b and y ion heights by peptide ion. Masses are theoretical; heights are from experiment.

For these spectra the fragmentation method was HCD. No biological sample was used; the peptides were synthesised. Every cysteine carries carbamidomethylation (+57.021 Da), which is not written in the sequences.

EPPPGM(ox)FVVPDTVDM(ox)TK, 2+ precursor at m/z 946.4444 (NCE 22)
x: 147.113 | RelativeIntensity: 1 | id: y1
x: 227.103 | RelativeIntensity: 2 | id: b2
x: 248.160 | RelativeIntensity: 2 | id: y2
x: 324.155 | RelativeIntensity: 1 | id: b3
x: 395.196 | RelativeIntensity: 3 | id: y3
x: 510.223 | RelativeIntensity: 6 | id: y4
x: 609.291 | RelativeIntensity: 2 | id: y5
x: 625.265 | RelativeIntensity: 1 | id: b6
x: 710.339 | RelativeIntensity: 5 | id: y6
x: 772.333 | RelativeIntensity: 1 | id: b7
x: 784.870 | RelativeIntensity: 1 | id: y14 2+
x: 833.397 | RelativeIntensity: 100 | id: y15 2+
x: 871.402 | RelativeIntensity: 1 | id: b8
x: 881.923 | RelativeIntensity: 5 | id: y16 2+
x: 922.419 | RelativeIntensity: 94 | id: y8
x: 970.470 | RelativeIntensity: 4 | id: b9
x: 1021.487 | RelativeIntensity: 30 | id: y9
x: 1120.555 | RelativeIntensity: 12 | id: y10
x: 1182.550 | RelativeIntensity: 1 | id: b11
x: 1267.624 | RelativeIntensity: 10 | id: y11
x: 1382.666 | RelativeIntensity: 1 | id: b13
x: 1414.659 | RelativeIntensity: 1 | id: y12
x: 1471.681 | RelativeIntensity: 1 | id: y13
x: 1497.693 | RelativeIntensity: 1 | id: b14
x: 1568.734 | RelativeIntensity: 3 | id: y14
x: 1665.786 | RelativeIntensity: 3 | id: y15

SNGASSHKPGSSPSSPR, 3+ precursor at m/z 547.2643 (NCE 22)
x: 202.082 | RelativeIntensity: 28 | id: b2
x: 259.104 | RelativeIntensity: 15 | id: b3
x: 272.148 | RelativeIntensity: 11 | id: y5 2+
x: 315.664 | RelativeIntensity: 2 | id: y6 2+
x: 330.141 | RelativeIntensity: 14 | id: b4
x: 385.183 | RelativeIntensity: 3 | id: b8 2+
x: 436.217 | RelativeIntensity: 40 | id: y9 2+
x: 500.265 | RelativeIntensity: 16 | id: y10 2+
x: 505.736 | RelativeIntensity: 4 | id: b11 2+
x: 543.289 | RelativeIntensity: 28 | id: y5
x: 549.252 | RelativeIntensity: 21 | id: b12 2+
x: 568.794 | RelativeIntensity: 26 | id: y11 2+
x: 612.310 | RelativeIntensity: 33 | id: y12 2+
x: 630.321 | RelativeIntensity: 5 | id: y6
x: 641.264 | RelativeIntensity: 5 | id: b7
x: 655.826 | RelativeIntensity: 86 | id: y13 2+
x: 691.345 | RelativeIntensity: 27 | id: y14 2+
x: 717.353 | RelativeIntensity: 2 | id: y7
x: 719.855 | RelativeIntensity: 100 | id: y15 2+
x: 769.359 | RelativeIntensity: 15 | id: b8
x: 774.374 | RelativeIntensity: 3 | id: y8
x: 776.877 | RelativeIntensity: 4 | id: y16 2+
x: 871.427 | RelativeIntensity: 15 | id: y9
x: 1097.497 | RelativeIntensity: 3 | id: b12

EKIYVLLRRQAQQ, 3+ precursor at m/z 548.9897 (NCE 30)
x: 147.076 | RelativeIntensity: 3 | id: y1
x: 258.145 | RelativeIntensity: 2 | id: b2
x: 275.135 | RelativeIntensity: 1 | id: y2
x: 346.172 | RelativeIntensity: 1 | id: y3
x: 371.229 | RelativeIntensity: 6 | id: b3
x: 393.720 | RelativeIntensity: 1 | id: y6 2+
x: 450.262 | RelativeIntensity: 1 | id: y7 2+
x: 506.804 | RelativeIntensity: 9 | id: y8 2+
x: 534.292 | RelativeIntensity: 1 | id: b4
x: 556.338 | RelativeIntensity: 19 | id: y9 2+
x: 637.870 | RelativeIntensity: 78 | id: y10 2+
x: 694.412 | RelativeIntensity: 100 | id: y11 2+
x: 749.946 | RelativeIntensity: 1 | id: b12 2+
x: 758.460 | RelativeIntensity: 2 | id: y12 2+

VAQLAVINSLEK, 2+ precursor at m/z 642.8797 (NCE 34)
x: 147.113 | RelativeIntensity: 8 | id: y1
x: 171.113 | RelativeIntensity: 42 | id: b2
x: 276.155 | RelativeIntensity: 13 | id: y2
x: 299.171 | RelativeIntensity: 100 | id: b3
x: 352.203 | RelativeIntensity: 2 | id: y6 2+
x: 389.239 | RelativeIntensity: 11 | id: y3
x: 401.737 | RelativeIntensity: 1 | id: y7 2+
x: 412.255 | RelativeIntensity: 17 | id: b4
x: 476.271 | RelativeIntensity: 28 | id: y4
x: 483.293 | RelativeIntensity: 14 | id: b5
x: 493.798 | RelativeIntensity: 1 | id: y9 2+
x: 557.827 | RelativeIntensity: 1 | id: y10 2+
x: 582.361 | RelativeIntensity: 5 | id: b6
x: 590.314 | RelativeIntensity: 46 | id: y5
x: 695.445 | RelativeIntensity: 1 | id: b7
x: 703.398 | RelativeIntensity: 70 | id: y6
x: 802.467 | RelativeIntensity: 62 | id: y7
x: 873.504 | RelativeIntensity: 97 | id: y8
x: 986.588 | RelativeIntensity: 53 | id: y9
x: 1114.647 | RelativeIntensity: 8 | id: y10
x: 1185.684 | RelativeIntensity: 5 | id: y11